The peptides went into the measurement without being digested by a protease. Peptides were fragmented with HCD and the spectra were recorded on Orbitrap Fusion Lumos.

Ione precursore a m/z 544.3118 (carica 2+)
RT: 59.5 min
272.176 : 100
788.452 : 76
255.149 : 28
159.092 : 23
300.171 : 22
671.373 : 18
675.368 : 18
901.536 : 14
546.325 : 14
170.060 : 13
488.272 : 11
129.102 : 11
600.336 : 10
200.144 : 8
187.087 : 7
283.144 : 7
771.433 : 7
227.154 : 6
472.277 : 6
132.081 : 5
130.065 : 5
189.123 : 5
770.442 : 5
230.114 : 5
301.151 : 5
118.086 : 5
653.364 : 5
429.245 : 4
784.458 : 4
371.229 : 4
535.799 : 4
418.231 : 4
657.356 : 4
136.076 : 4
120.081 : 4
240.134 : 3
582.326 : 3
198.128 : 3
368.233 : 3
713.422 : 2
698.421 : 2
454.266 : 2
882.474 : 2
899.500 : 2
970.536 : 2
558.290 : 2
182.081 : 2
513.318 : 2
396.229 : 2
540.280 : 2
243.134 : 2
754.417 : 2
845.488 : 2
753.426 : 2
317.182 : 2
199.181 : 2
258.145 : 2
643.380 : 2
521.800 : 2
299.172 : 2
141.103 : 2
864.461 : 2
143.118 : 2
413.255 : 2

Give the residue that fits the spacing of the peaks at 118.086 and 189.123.
Subtraction gives 71.037, which matches the residue mass of alanine (A) (71.037).

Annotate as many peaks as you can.
118.086: y1 | 159.092: imm(W) | 189.123: y2 | 230.114: internal TQ | 240.134: internal EK-H2O | 243.134: internal LE | 258.145: internal EK | 272.176: a2 | 299.172: y3-H2O | 300.171: b2 | 301.151: internal TQA | 317.182: y3 | 371.229: internal LEK | 413.255: b3 | 418.231: y4 | 429.245: internal KTQA | 472.277: internal LEKT | 535.799: prec-NH3^2 | 546.325: y5 | 653.364: b5-NH3 | 657.356: y6-H2O | 675.368: y6 | 753.426: b6-H2O | 754.417: b6-NH3 | 770.442: y7-H2O | 788.452: y7 | 882.474: b7-NH3 | 899.500: b7 | 901.536: y8 | 970.536: b8

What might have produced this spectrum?
WILEKTQAV (prob. 0.99)

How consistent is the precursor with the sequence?
Calculated m/z: 544.3109; error: +1.6 ppm.

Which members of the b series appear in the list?
b2, b3, b7 and b8.

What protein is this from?
Coagulation factor XI (F11, P03951), residues 617 to 625.